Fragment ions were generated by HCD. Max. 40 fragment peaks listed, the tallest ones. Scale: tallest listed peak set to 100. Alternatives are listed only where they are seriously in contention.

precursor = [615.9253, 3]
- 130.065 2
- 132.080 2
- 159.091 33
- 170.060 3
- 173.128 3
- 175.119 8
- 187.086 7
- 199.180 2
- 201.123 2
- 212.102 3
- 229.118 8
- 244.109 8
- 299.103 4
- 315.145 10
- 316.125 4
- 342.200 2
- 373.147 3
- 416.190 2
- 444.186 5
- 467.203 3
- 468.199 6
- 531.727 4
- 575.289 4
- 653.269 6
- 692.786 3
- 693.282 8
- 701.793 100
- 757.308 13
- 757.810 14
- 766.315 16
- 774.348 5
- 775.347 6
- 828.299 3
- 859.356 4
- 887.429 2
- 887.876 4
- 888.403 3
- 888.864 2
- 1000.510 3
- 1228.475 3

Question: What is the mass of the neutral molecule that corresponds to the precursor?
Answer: Take the m/z, subtract 1.00728, multiply what remains by 3, and you get 1844.754 Da.

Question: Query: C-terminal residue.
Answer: R, arginine.

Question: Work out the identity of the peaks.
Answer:
y1 +R: 175.119
y4 +ERD: 575.289
y7²⁺ +NED: 467.203
y8²⁺ +E: 531.727
y10²⁺ +NE: 653.269
y11²⁺ +P: 701.793
y12²⁺ +E: 766.315
y13²⁺ +W: 859.356
b3 +AGW: 315.145
b4 +E: 444.186
y11-H2O²⁺: 692.786
y11-NH3²⁺: 693.282
y12-H2O²⁺: 757.308
y12-NH3²⁺: 757.810
a4: 416.190
internal PN: 212.102
internal GW: 244.109
internal GWE: 373.147
immonium W: 159.091

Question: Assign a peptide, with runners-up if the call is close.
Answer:
1) AGWEPNEENEDERDR (0.99)

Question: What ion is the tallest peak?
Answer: That peak, m/z 701.793, is y11²⁺: the last 11 residues (PNEENEDERDR), charge 2+.

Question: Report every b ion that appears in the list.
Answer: b3 and b4.

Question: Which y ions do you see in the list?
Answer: y1, y4, y7, y8, y10, y11, y12 and y13.

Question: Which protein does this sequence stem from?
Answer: CD44 antigen (CD44, P16070), residues 274 to 288.